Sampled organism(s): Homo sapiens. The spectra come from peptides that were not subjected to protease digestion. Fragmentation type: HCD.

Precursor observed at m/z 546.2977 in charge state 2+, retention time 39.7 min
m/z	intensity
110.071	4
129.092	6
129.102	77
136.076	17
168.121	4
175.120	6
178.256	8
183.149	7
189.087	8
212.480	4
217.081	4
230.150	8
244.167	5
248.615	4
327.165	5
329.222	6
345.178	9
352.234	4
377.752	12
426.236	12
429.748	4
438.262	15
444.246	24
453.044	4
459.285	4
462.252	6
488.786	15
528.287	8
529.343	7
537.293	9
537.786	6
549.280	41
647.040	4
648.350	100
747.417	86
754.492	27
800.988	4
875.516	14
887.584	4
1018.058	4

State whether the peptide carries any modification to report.
No, none to report.

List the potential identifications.
  DTKVVSMVGR (firm, 99%)

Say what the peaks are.
| m/z | ion |
|---|---|
| 175.12 | y1+ |
| 462.25 | y4+ |
| 549.28 | y5+ |
| 648.35 | y6+ |
| 747.42 | y7+ |
| 875.52 | y8+ |
| 438.26 | y8++ |
| 488.79 | y9++ |
| 217.08 | b2+ |
| 345.18 | b3+ |
| 444.25 | b4+ |
| 429.75 | y8-NH3++ |
| 327.17 | b3-H2O+ |
| 426.24 | b4-H2O+ |
| 189.09 | a2+ |
| 537.29 | p-H2O++ |
| 537.79 | p-NH3++ |
| 230.15 | int. TK |

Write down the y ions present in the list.
y1, y4, y5, y6, y7, y8 and y9.

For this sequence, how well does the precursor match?
+0.3 ppm, based on a calculated m/z of 546.2975.

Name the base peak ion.
At m/z 648.350: y6+, corresponding to the last 6 residues (VSMVGR), charge 1+.

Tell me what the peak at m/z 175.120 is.
m/z 175.120 is assigned as y1+, that is, the last residue (R), charge 1+.